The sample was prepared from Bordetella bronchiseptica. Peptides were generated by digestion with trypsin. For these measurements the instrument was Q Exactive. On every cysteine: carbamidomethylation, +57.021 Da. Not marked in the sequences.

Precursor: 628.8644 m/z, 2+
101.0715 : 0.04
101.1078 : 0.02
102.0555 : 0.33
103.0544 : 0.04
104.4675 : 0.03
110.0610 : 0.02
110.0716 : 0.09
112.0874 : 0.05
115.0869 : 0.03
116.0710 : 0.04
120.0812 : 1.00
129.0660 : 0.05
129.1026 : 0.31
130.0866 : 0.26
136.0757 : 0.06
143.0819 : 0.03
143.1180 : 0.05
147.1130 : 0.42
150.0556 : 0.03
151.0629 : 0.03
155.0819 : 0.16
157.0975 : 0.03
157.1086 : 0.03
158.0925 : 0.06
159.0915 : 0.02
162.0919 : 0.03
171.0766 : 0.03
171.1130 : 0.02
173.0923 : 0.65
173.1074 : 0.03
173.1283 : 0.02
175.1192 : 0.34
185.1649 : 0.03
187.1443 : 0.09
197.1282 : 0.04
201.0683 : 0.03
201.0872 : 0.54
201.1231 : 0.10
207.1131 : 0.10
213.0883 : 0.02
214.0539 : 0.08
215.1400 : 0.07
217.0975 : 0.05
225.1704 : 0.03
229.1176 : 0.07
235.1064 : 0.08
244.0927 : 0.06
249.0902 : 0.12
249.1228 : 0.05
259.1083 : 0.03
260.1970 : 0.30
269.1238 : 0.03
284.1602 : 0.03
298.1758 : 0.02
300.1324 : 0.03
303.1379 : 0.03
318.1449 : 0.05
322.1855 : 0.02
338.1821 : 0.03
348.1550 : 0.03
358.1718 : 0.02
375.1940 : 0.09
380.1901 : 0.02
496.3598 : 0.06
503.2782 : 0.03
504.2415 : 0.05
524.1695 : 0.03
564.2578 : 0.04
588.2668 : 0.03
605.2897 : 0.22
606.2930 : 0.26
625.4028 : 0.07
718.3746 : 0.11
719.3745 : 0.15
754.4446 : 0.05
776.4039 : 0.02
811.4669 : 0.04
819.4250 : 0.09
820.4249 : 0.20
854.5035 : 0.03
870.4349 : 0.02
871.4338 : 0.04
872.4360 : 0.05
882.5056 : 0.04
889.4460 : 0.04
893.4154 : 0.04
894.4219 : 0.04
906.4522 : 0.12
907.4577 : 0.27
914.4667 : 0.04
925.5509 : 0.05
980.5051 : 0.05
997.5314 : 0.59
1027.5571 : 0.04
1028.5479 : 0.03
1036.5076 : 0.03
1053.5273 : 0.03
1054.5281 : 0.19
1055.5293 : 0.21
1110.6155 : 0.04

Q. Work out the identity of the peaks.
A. y1 +K 147.1130, y2 +I 260.1970, y5 +GAD 503.2782, b4 496.3598, b5 +E 625.4028, b6 +E 754.4446, b7 +G 811.4669, b8 +A 882.5056, b9 +D 997.5314, b10 +I 1110.6155, y1-H2O 129.1026, y1-NH3 130.0866, b9-NH3 980.5051, a8 854.5035, immonium K 101.1078, immonium E 102.0555, immonium R-NH3 112.0874

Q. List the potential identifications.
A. RLLIEEGADIK 0.99
Apparently also in the isolation window: AEFSTLTEAER, 2+, precursor 627.30. Ions: y1 175.1192, b2 201.0872, b3 348.1550, y4 504.2415, y5 605.2897, y6 718.3746, y7 819.4250, y8 906.4522, y9 1053.5273